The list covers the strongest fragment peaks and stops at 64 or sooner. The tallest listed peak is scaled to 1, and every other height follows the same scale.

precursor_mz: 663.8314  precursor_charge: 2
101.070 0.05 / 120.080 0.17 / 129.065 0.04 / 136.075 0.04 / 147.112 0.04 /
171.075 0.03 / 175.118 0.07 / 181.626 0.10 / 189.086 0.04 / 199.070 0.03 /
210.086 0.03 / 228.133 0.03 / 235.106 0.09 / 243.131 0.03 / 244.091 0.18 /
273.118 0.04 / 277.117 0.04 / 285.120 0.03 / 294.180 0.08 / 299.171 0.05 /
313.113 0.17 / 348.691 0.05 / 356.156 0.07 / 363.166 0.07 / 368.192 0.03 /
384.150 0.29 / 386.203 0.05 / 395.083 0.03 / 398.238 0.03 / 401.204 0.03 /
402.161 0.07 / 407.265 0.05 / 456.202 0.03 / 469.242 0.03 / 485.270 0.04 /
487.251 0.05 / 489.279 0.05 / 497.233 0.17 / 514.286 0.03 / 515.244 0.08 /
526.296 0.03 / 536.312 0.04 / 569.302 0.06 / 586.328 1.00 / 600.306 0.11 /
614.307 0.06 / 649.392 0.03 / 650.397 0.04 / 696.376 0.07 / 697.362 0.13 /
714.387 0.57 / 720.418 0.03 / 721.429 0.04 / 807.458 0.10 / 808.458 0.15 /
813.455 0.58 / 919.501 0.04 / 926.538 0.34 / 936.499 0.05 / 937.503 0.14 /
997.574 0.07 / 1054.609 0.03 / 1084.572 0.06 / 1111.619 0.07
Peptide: AGDFESAIELFK 90%
Modified residues: none
Molecular formula: C61H91N13O20
Monoisotopic mass: 1325.6503 Da
Precursor error: -1.6 ppm
Intensity explained: 12%
Bonds covered: 8 of 11
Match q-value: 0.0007
Order not shown by the fragments: A1-G2, S6-A7, I8-E9
Ion assignments: 101.07 -> a2+, 120.08 -> immonium F, 129.07 -> b2+, 147.11 -> y1+, 244.09 -> b3+, 294.18 -> y2+, 407.27 -> y3+, 649.39 -> y5+, 807.46 -> y7+, 936.50 -> y8+

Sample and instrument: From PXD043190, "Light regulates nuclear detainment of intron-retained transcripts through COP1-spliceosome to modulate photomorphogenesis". Material from Arabidopsis thaliana was analysed. The sample: genotype: DCS2 overexpression (YFP tag); treatment: immunoprecipitation bait DCS2 (YFP tag). Proteolysis was carried out with trypsin. Recorded with HCD fragmentation (instrument: Orbitrap Fusion).